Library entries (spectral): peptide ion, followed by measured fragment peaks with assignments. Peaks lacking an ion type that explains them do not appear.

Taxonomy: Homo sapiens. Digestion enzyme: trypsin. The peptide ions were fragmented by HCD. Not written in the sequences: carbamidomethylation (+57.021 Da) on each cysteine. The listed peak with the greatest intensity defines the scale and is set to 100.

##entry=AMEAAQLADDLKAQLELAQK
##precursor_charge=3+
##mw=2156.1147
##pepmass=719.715
# m/z  RA  Annotation
101.071  20  imm. Q
102.055  12  imm. E
104.053  12  imm. M
129.102  52  y1-H2O
130.086  14  y1-NH3
147.113  23  y1
175.090  100  a2
200.102  18  AQ internal
203.085  64  b2
258.144  14  y2-NH3
261.090  10  ME internal
271.141  15  AAQ internal
275.170  13  y2
313.187  11  AQL internal
332.128  29  b3
346.209  13  y3
403.164  10  b4
459.292  12  y4
721.896  21  y13++
778.439  26  y14++
833.959  15  y15-NH3++
842.468  12  y15++
877.988  20  y16++
900.515  19  y8
913.506  24  y17++
978.028  25  y18++
Confidence in the match: confident

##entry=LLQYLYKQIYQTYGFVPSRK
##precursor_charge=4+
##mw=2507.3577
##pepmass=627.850
# m/z  RA  Annotation
120.081  18  imm. F
136.076  40  imm. Y
199.181  43  a2
227.176  14  b2
242.152  5  LQ internal
244.154  16  y4++
249.161  5  YL-CO internal
277.155  4  YL internal
292.130  9  QY internal
355.235  11  b3
405.215  6  LQY internal
477.265  4  y8++
487.301  100  y4
583.308  4  y10-NH3++
586.370  16  y5
591.817  5  y10++
673.348  5  y11++
733.435  10  y6
761.401  4  y18+++
790.459  43  y7
953.522  16  y8
1050.609  5  b8
1054.566  14  y9
Confidence in the match: confident

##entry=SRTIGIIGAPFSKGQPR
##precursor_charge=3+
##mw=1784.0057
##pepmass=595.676
# m/z  RA  Annotation
120.081  27  imm. F
171.113  13  IG internal
175.119  13  y1
216.134  12  SK internal
217.133  30  PF-CO internal
245.128  16  PF internal
255.144  16  y2-NH3
272.172  11  y2
399.745  11  b8++
410.227  9  y7++
457.251  46  y4
458.753  100  y8++
515.293  16  b5
585.346  19  y5
600.385  13  a6
628.377  62  b6
672.377  60  y6
741.458  10  b7
798.482  52  b8
819.446  32  y7
841.523  46  a9
869.518  76  b9
916.497  79  y8
1044.555  18  y10
Confidence in the match: confident